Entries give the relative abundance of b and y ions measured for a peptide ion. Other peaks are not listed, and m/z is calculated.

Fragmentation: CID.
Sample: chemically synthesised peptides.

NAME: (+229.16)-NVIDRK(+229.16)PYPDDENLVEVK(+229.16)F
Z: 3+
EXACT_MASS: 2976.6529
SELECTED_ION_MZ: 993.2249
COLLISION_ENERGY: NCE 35
Peak m/z | Int. | Ion
:--- | :--- | :---
344.213 | 5 | b1
414.250 | 1 | b5^2+
443.282 | 4 | b2
523.344 | 8 | y2
556.366 | 3 | b3
592.879 | 5 | b6^2+
603.850 | 3 | y8^2+
622.413 | 13 | y3
641.406 | 2 | b7^2+
671.393 | 36 | b4
722.937 | 10 | b8^2+
751.455 | 21 | y4
767.404 | 2 | y11^2+
771.464 | 4 | b9^2+
827.494 | 6 | b5
828.977 | 86 | b10^2+
848.935 | 1 | y12^2+
850.524 | 14 | y5
886.491 | 100 | b11^2+
897.462 | 3 | y13^2+
951.012 | 3 | b12^2+
963.608 | 8 | y6
1008.034 | 10 | b13^2+
1064.576 | 8 | b14^2+
1076.091 | 9 | y14^2+
1077.651 | 8 | y7
1114.110 | 6 | b15^2+
1154.141 | 30 | y15^2+
1178.631 | 18 | b16^2+
1184.752 | 3 | b6
1206.693 | 35 | y8
1211.655 | 4 | y16^2+
1228.165 | 7 | b17^2+
1268.197 | 6 | y17^2+
1281.804 | 1 | b7
1317.731 | 4 | y18^2+
1321.720 | 29 | y9
1444.868 | 3 | b8
1533.800 | 6 | y11
1656.947 | 2 | b10
1771.974 | 2 | b11
1793.916 | 5 | y13
END

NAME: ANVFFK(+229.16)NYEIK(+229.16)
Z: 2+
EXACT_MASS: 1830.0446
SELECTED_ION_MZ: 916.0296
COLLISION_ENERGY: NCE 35
Peak m/z | Int. | Ion
:--- | :--- | :---
376.276 | 100 | y1
489.360 | 88 | y2
579.293 | 2 | b5
607.332 | 6 | b8^2+
618.402 | 82 | y3
626.887 | 2 | y6^2+
671.853 | 3 | b9^2+
728.395 | 16 | b10^2+
773.955 | 5 | y8^2+
781.466 | 2 | y4
823.490 | 1 | y9^2+
880.511 | 6 | y10^2+
895.509 | 12 | y5
1213.657 | 78 | b8
1342.699 | 60 | b9
1455.783 | 77 | b10
END

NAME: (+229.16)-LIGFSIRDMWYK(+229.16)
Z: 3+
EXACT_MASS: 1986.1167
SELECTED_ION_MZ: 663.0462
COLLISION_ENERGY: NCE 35
Peak m/z | Int. | Ion
:--- | :--- | :---
188.642 | 1 | y1^2+
343.254 | 47 | b1
376.276 | 48 | y1
428.733 | 6 | y4^2+
456.338 | 30 | b2
486.247 | 2 | y5^2+
508.826 | 33 | b7^2+
513.360 | 19 | b3
539.339 | 80 | y2
564.297 | 15 | y6^2+
566.340 | 100 | b8^2+
620.839 | 17 | y7^2+
631.860 | 21 | b9^2+
724.900 | 11 | b10^2+
725.418 | 55 | y3
737.889 | 10 | y9^2+
747.460 | 26 | b5
766.400 | 96 | y10^2+
806.431 | 15 | b11^2+
822.942 | 84 | y11^2+
856.459 | 47 | y4
860.544 | 11 | b6
971.486 | 24 | y5
1016.645 | 2 | b7
1131.672 | 4 | b8
1262.713 | 2 | b9
1327.703 | 1 | y8
1448.792 | 1 | b10
1611.855 | 1 | b11
END

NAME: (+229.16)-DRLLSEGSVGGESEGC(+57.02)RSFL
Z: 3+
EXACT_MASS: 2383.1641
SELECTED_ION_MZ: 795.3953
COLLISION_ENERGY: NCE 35
Peak m/z | Int. | Ion
:--- | :--- | :---
251.153 | 4 | b2^2+
279.170 | 2 | y2
307.695 | 2 | b3^2+
345.197 | 13 | b1
364.237 | 3 | b4^2+
407.753 | 7 | b5^2+
472.274 | 15 | b6^2+
478.219 | 2 | y8^2+
500.785 | 7 | b7^2+
501.298 | 11 | b2
522.303 | 10 | y4
544.301 | 50 | b8^2+
571.251 | 7 | y10^2+
593.835 | 13 | b9^2+
599.761 | 3 | y11^2+
614.382 | 3 | b3
622.346 | 34 | b10^2+
649.296 | 3 | y12^2+
650.857 | 13 | b11^2+
682.334 | 9 | y5
692.812 | 5 | y13^2+
715.378 | 84 | b12^2+
721.322 | 3 | y14^2+
727.466 | 6 | b4
739.356 | 45 | y6
758.894 | 100 | b13^2+
785.844 | 4 | y15^2+
814.498 | 12 | b5
823.415 | 42 | b14^2+
829.360 | 1 | y16^2+
851.926 | 7 | b15^2+
868.398 | 14 | y7
885.902 | 1 | y17^2+
931.941 | 4 | b16^2+
942.444 | 2 | y18^2+
943.541 | 6 | b6
955.430 | 40 | y8
1000.562 | 6 | b7
1009.992 | 3 | b17^2+
1020.494 | 15 | y19^2+
1053.508 | 8 | b18^2+
1084.473 | 7 | y9
1087.594 | 16 | b8
1141.494 | 13 | y10
1186.663 | 6 | b9
1198.516 | 33 | y11
1243.684 | 3 | b10
1297.584 | 4 | y12
1300.706 | 3 | b11
1384.616 | 1 | y13
1429.748 | 2 | b12
1441.638 | 6 | y14
END

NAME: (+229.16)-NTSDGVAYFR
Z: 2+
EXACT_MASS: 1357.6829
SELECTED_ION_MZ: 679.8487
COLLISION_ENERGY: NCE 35
Peak m/z | Int. | Ion
:--- | :--- | :---
322.187 | 2 | y2
344.213 | 6 | b1
445.261 | 4 | b2
485.251 | 4 | y3
532.293 | 5 | b3
556.288 | 3 | y4
647.320 | 100 | b4
655.356 | 3 | y5
704.341 | 8 | b5
712.378 | 95 | y6
803.410 | 12 | b6
827.405 | 2 | y7
874.447 | 19 | b7
914.437 | 6 | y8
1015.484 | 8 | y9
1037.510 | 11 | b8
1184.578 | 12 | b9
END

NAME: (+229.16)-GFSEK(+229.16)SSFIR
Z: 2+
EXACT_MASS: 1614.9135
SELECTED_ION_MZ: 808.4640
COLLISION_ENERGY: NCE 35
Peak m/z | Int. | Ion
:--- | :--- | :---
287.192 | 15 | b1
288.203 | 3 | y2
305.171 | 2 | y5^2+
434.260 | 10 | b2
435.271 | 14 | y3
483.800 | 39 | y6^2+
504.300 | 9 | b5^2+
521.292 | 11 | b3
522.303 | 14 | y4
547.816 | 14 | b6^2+
591.332 | 9 | b7^2+
591.838 | 18 | y8^2+
609.336 | 22 | y5
650.335 | 71 | b4
665.372 | 76 | y9^2+
721.408 | 100 | b9^2+
966.593 | 69 | y6
1007.593 | 10 | b5
1094.625 | 10 | b6
1095.636 | 9 | y7
1181.657 | 3 | b7
1182.668 | 14 | y8
1328.725 | 17 | b8
1329.736 | 16 | y9
1441.809 | 61 | b9
END

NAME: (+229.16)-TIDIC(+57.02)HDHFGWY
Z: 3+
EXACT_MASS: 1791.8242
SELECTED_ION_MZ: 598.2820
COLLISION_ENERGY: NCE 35
Peak m/z | Int. | Ion
:--- | :--- | :---
182.081 | 4 | y1
368.160 | 6 | y2
425.182 | 1 | y3
444.302 | 1 | b2
481.201 | 3 | y7^2+
485.255 | 4 | b6^2+
542.768 | 15 | b7^2+
559.329 | 40 | b3
561.217 | 4 | y8^2+
572.250 | 5 | y4
611.298 | 20 | b8^2+
617.759 | 26 | y9^2+
672.413 | 9 | b4
684.832 | 30 | b9^2+
709.309 | 2 | y5
713.343 | 100 | b10^2+
806.382 | 82 | b11^2+
824.336 | 4 | y6
832.444 | 7 | b5
961.395 | 5 | y7
969.503 | 2 | b6
1084.529 | 4 | b7
END

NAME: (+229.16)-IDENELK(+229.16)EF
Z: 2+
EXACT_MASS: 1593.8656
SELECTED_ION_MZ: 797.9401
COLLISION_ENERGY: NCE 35
Peak m/z | Int. | Ion
:--- | :--- | :---
343.254 | 11 | b1
447.760 | 3 | y5^2+
458.281 | 36 | b2
504.782 | 49 | y6^2+
569.303 | 2 | y7^2+
587.324 | 11 | b3
626.817 | 3 | y8^2+
650.879 | 33 | b7^2+
652.387 | 19 | y3
701.367 | 34 | b4
715.401 | 100 | b8^2+
765.471 | 73 | y4
830.409 | 16 | b5
894.513 | 6 | y5
943.493 | 13 | b6
1008.556 | 16 | y6
1137.599 | 29 | y7
1252.626 | 22 | y8
END

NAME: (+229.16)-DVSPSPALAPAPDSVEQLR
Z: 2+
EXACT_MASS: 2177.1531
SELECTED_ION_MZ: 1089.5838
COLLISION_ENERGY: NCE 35
Peak m/z | Int. | Ion
:--- | :--- | :---
345.197 | 27 | b1
416.262 | 12 | y3
444.266 | 26 | b2
531.298 | 54 | b3
556.291 | 1 | y10^2+
628.350 | 3 | b4
644.373 | 2 | y5
715.382 | 47 | b5
731.405 | 1 | y6
732.396 | 100 | y14^2+
812.435 | 3 | b6
867.955 | 3 | y17^2+
883.472 | 39 | b7
917.489 | 7 | y18^2+
943.484 | 1 | y8
996.556 | 81 | b8
1014.521 | 3 | y9
1067.593 | 98 | b9
1164.646 | 3 | b10
1235.683 | 22 | b11
1447.763 | 41 | b13
1534.795 | 1 | b14
1633.864 | 2 | b15
1762.906 | 5 | b16
END

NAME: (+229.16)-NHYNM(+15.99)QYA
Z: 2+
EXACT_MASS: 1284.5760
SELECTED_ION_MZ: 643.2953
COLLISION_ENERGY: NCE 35
Peak m/z | Int. | Ion
:--- | :--- | :---
253.118 | 1 | y2
344.213 | 3 | b1
379.693 | 2 | b4^2+
381.177 | 2 | y3
453.210 | 14 | b5^2+
471.692 | 2 | y7^2+
481.272 | 13 | b2
517.240 | 100 | b6^2+
528.212 | 4 | y4
598.771 | 82 | b7^2+
758.378 | 7 | b4
805.319 | 3 | y6
905.414 | 9 | b5
942.377 | 2 | y7
1033.472 | 2 | b6
END

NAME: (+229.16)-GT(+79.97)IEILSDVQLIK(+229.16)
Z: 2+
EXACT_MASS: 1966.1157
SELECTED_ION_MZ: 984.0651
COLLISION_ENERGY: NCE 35
Peak m/z | Int. | Ion
:--- | :--- | :---
287.192 | 2 | b1
376.276 | 47 | y1
468.206 | 10 | b2
472.803 | 6 | y6^2+
489.360 | 19 | y2
516.319 | 2 | y7^2+
572.861 | 2 | y8^2+
581.290 | 2 | b3
602.444 | 11 | y3
629.403 | 2 | y9^2+
693.924 | 2 | y10^2+
710.332 | 13 | b4
730.502 | 12 | y4
750.466 | 3 | y11^2+
823.416 | 17 | b5
829.571 | 36 | y5
840.973 | 11 | y12^2+
936.500 | 49 | b6
944.598 | 100 | y6
1023.532 | 2 | b7
1031.630 | 20 | y7
1138.559 | 17 | b8
1144.714 | 22 | y8
1237.628 | 6 | b9
1257.798 | 18 | y9
1365.686 | 6 | b10
1386.841 | 18 | y10
1478.771 | 5 | b11
1499.925 | 22 | y11
1591.855 | 10 | b12
END

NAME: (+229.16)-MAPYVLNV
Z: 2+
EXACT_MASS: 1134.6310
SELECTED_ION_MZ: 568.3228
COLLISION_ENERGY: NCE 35
Peak m/z | Int. | Ion
:--- | :--- | :---
232.129 | 23 | y2
345.213 | 23 | y3
361.211 | 4 | b1
432.248 | 13 | b2
444.282 | 14 | y4
529.301 | 43 | b3
607.345 | 9 | y5
692.364 | 19 | b4
704.398 | 9 | y6
775.435 | 4 | y7
791.432 | 100 | b5
904.516 | 74 | b6
1018.559 | 3 | b7
END

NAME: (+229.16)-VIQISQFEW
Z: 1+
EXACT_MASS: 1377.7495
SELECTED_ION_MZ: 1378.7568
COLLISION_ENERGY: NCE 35
Peak m/z | Int. | Ion
:--- | :--- | :---
442.323 | 5 | b2
570.381 | 21 | b3
683.465 | 19 | b4
770.497 | 9 | b5
898.556 | 21 | b6
1045.624 | 37 | b7
1050.526 | 1 | y8
1174.667 | 100 | b8
END